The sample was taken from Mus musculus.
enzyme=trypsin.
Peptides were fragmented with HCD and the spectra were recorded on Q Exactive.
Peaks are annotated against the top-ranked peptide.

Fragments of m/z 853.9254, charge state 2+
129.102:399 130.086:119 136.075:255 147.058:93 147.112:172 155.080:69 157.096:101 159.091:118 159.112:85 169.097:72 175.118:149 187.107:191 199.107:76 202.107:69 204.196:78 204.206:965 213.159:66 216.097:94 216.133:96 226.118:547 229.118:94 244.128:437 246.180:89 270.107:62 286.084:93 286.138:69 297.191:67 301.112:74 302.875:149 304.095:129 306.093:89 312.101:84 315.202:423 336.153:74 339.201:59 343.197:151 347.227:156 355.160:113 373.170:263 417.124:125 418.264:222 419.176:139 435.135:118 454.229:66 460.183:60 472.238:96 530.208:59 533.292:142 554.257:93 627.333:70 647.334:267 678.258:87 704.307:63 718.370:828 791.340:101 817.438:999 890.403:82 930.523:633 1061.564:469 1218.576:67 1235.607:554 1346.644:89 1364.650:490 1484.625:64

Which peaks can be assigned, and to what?
y(1)-H2O	129.102
y(1)-NH3	130.086
y(1)	147.112
internal-GV	157.096
a(2)	159.112
b(2)-H2O	169.097
b(2)	187.107
internal-IV	213.159
a(3)	216.133
b(3)-H2O	226.118
internal-VE	229.118
b(3)	244.128
y(2)	246.180
internal-EC[+71.0371]-H2O	286.084
internal-GVE	286.138
internal-AND	301.112
internal-EC[+71.0371]	304.095
internal-C[+71.0371]M	306.093
a(4)	315.202
b(4)	343.197
y(3)	347.227
internal-SGVE	373.170
internal-EC[+71.0371]M-H2O	417.124
y(4)	418.264
internal-C[+71.0371]MI	419.176
internal-EC[+71.0371]M	435.135
b(5)-H2O	454.229
internal-GVEC[+71.0371]	460.183
b(5)	472.238
y(5)	533.292
y(6)	647.334
y(7)	718.370
y(8)	817.438
b(8)	890.403
y(9)	930.523
y(10)	1061.564
y(11)-NH3	1218.576
y(11)	1235.607
y(12)-H2O	1346.644
y(12)	1364.650

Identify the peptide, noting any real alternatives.
VSGVEC[+71.0371]MIVANDATVK
Posterior probability: 90%

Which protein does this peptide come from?
Methylcrotonoyl-CoA carboxylase beta chain, mitochondrial (Mccc2, Q3ULD5), residues 126 to 141.